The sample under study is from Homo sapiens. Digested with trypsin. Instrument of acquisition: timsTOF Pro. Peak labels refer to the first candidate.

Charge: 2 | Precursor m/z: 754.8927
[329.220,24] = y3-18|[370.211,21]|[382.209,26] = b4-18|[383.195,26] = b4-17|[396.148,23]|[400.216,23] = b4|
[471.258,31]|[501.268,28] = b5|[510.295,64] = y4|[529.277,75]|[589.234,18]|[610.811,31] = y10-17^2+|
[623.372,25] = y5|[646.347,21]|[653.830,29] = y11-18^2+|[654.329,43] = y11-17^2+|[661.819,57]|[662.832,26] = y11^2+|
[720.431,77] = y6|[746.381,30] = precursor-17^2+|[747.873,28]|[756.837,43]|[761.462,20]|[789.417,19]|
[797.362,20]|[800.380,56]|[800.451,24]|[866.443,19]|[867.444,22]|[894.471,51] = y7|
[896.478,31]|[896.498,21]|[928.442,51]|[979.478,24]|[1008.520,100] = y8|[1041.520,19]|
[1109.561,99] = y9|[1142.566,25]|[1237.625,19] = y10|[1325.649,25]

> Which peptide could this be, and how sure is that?
IASQTNC(pam)PLYVTK
Posterior probability: 99%